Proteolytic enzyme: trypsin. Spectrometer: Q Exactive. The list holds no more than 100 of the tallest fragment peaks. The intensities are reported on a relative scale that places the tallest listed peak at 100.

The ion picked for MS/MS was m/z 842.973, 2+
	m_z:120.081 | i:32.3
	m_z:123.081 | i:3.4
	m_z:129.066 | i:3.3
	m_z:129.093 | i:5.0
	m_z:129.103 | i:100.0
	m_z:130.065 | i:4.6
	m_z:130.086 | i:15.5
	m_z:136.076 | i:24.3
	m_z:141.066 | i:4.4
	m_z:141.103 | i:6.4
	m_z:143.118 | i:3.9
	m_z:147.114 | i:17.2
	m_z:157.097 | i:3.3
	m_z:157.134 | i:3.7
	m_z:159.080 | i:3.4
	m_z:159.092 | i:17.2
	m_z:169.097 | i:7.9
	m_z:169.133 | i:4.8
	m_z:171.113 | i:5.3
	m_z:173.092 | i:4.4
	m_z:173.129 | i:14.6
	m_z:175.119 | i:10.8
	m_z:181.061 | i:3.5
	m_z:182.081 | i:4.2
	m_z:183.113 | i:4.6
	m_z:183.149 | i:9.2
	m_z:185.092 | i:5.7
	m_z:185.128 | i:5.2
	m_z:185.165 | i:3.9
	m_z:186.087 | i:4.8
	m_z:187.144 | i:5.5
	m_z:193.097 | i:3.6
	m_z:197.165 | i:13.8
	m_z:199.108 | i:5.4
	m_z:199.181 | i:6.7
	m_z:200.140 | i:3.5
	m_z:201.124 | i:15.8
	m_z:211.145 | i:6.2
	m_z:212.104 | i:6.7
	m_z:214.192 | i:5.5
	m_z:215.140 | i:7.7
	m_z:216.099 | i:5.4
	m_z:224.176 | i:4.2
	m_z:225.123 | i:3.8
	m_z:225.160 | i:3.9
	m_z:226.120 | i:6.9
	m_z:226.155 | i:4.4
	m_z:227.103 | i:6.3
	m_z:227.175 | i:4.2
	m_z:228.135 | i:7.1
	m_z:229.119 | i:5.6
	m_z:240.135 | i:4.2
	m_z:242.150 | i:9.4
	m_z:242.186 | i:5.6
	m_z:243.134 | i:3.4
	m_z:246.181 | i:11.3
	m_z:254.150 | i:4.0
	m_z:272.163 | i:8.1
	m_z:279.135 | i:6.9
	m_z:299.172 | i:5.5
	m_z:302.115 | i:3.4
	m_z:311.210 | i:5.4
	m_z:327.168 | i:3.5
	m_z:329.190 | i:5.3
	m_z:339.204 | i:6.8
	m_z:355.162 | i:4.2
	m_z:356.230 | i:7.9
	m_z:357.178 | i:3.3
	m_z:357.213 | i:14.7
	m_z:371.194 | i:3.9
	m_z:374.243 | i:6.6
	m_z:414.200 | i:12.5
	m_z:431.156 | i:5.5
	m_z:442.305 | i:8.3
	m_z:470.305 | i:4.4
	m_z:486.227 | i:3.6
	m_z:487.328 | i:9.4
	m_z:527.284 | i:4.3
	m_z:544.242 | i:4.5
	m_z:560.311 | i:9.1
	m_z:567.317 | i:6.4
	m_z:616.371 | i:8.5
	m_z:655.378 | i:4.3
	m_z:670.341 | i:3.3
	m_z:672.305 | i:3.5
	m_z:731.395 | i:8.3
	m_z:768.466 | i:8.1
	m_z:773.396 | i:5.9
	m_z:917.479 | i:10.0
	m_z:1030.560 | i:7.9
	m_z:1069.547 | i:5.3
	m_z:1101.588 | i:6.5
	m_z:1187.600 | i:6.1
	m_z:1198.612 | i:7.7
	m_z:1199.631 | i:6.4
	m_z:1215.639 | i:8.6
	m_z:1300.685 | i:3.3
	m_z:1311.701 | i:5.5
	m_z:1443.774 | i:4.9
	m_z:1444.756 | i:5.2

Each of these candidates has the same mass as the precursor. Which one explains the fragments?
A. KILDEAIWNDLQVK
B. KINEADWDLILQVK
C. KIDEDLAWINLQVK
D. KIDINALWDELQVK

Select D (KIDINALWDELQVK).

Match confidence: near certain, 99%
Fragment assignments: {"129.103": "y1-H2O", "130.086": "y1-NH3", "147.114": "y1", "159.092": "imm(W)", "214.192": "a2", "224.176": "b2-H2O", "225.160": "b2-NH3", "242.186": "b2", "246.181": "y2", "299.172": "internal INA", "339.204": "b3-H2O", "356.230": "y3-H2O", "357.213": "b3", "371.194": "internal ELQ", "374.243": "y3", "414.200": "internal DINA", "431.156": "internal WDE", "442.305": "a4", "470.305": "b4", "487.328": "y4", "544.242": "internal LWDE", "567.317": "b5-NH3", "616.371": "y5", "655.378": "b6", "731.395": "y6", "768.466": "b7", "917.479": "y7", "1030.560": "y8", "1069.547": "b9", "1101.588": "y9", "1198.612": "b10", "1215.639": "y10", "1311.701": "b11", "1443.774": "y12"}